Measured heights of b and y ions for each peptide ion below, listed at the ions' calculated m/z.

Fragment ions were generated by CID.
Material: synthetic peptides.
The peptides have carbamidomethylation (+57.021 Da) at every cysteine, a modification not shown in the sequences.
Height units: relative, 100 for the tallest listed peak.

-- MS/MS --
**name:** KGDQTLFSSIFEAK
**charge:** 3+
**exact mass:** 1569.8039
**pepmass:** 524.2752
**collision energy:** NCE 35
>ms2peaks
174.100/1 <y3^2>
186.124/1 <b2>
215.108/6 <b4^2>
218.150/9 <y2>
247.634/1 <y4^2>
265.632/3 <b5^2>
301.151/1 <b3>
304.176/4 <y5^2>
322.174/21 <b6^2>
347.193/14 <y3>
347.692/14 <y6^2>
391.208/27 <y7^2>
395.708/29 <b7^2>
429.209/2 <b4>
439.224/74 <b8^2>
464.742/64 <y8^2>
482.740/9 <b9^2>
494.261/100 <y4>
521.284/1 <y9^2>
530.257/45 <b5>
539.282/25 <b10^2>
571.808/1 <y10^2>
607.345/27 <y5>
612.817/13 <b11^2>
643.341/74 <b6>
677.338/8 <b12^2>
693.351/2 <y12^2>
694.377/31 <y6>
712.856/13 <b13^2>
721.862/1 <y13^2>
781.409/40 <y7>
790.409/23 <b7>
877.441/5 <b8>
928.477/35 <y8>
964.473/8 <b9>
1041.562/1 <y9>
1077.557/2 <b10>

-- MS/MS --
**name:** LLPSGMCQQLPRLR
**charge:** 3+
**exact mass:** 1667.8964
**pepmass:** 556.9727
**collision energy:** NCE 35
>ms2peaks
175.119/1 <y1>
222.656/1 <y3^2>
227.175/8 <b2>
271.182/1 <y4^2>
288.203/1 <y2>
324.228/1 <b3>
327.724/1 <y5^2>
391.753/1 <y6^2>
411.260/2 <b4>
444.304/2 <y3>
455.783/2 <y7^2>
468.282/3 <b5>
535.798/8 <y8^2>
541.357/6 <y4>
599.322/1 <b6>
601.318/1 <y9^2>
629.829/3 <y10^2>
654.441/1 <y5>
673.345/4 <y11^2>
691.358/2 <b12^2>
721.871/100 <y12^2>
747.900/3 <b13^2>
759.353/1 <b7>
778.413/1 <y13^2>
782.500/1 <y6>
887.411/1 <b8>
910.558/1 <y7>
1015.470/1 <b9>
1225.607/1 <b11>
1258.651/1 <y10>

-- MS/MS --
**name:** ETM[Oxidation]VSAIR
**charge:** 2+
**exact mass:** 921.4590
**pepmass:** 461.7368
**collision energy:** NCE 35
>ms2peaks
175.119/28 <y1>
231.098/2 <b2>
273.174/1 <y5^2>
288.203/27 <y2>
346.692/11 <y6^2>
359.240/30 <y3>
378.133/2 <b3>
397.215/2 <y7^2>
446.272/100 <y4>
477.201/2 <b4>
545.341/23 <y5>
564.233/1 <b5>
635.271/1 <b6>
692.376/7 <y6>
748.355/2 <b7>
793.424/1 <y7>